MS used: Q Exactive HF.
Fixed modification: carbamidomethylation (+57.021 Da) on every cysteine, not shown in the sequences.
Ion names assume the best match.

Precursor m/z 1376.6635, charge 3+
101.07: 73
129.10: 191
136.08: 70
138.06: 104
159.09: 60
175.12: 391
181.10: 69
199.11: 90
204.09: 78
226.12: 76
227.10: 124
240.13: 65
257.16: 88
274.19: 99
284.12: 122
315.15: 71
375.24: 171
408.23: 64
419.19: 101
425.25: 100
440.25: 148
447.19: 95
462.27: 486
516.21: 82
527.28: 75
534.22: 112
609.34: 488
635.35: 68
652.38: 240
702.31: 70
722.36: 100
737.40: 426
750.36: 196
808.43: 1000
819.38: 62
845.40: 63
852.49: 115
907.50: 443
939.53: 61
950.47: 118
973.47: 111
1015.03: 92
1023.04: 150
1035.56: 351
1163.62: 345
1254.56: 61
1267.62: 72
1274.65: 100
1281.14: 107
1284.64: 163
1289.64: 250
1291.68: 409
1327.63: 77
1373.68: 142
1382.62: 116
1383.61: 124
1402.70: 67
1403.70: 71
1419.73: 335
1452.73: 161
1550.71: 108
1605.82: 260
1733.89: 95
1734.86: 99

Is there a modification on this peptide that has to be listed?
Yes, report phosphorylation on S3.

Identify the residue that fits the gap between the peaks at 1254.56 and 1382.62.
Gap of 128.06 observed, consistent with residue mass 128.06 for glutamine (Q).

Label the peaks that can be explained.
imm Q = 101.07; imm Y = 136.08; imm W = 159.09; y1 = 175.12; PT-H2O internal = 181.10; PT internal = 199.11; QP internal = 226.12; PE internal = 227.10; b2-NH3 = 240.13; b2 = 257.16; y2 = 274.19; PEG internal = 284.12; QW internal = 315.15; y3 = 375.24; b4-H3PO4 = 425.25; PTLQ internal = 440.25; PEGY internal = 447.19; y4 = 462.27; PEGYS internal = 534.22; y5 = 609.34; b6-H3PO4 = 652.38; a6 = 722.36; y6 = 737.40; b6 = 750.36; y7 = 808.43; b7-H2O = 819.38; b8-H3PO4 = 852.49; y8 = 907.50; b9-H3PO4 = 939.53; b8 = 950.47; y17^2 = 1023.04; y9 = 1035.56; y10 = 1163.62; b11 = 1254.56; y11-NH3 = 1274.65; b12-H3PO4 = 1284.64; y22^2 = 1289.64; y11 = 1291.68; y24^2 = 1373.68; b12 = 1382.62; b12 13C = 1383.61; y12-NH3 = 1402.70; y12-NH3 13C = 1403.70; y12 = 1419.73; b14-H3PO4 = 1452.73; b14 = 1550.71; y13 = 1605.82; y14 = 1733.89; y14 13C = 1734.86

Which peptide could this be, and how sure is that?
KQS(+79.97)VNISLSGCQPAPEGYSPTLQWQQQQVAQFSTVR
Confidence: high

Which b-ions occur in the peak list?
b2, b6, b8, b11, b12 and b14.

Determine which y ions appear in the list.
y1, y2, y3, y4, y5, y6, y7, y8, y9, y10, y11, y12, y13, y14, y17, y22 and y24.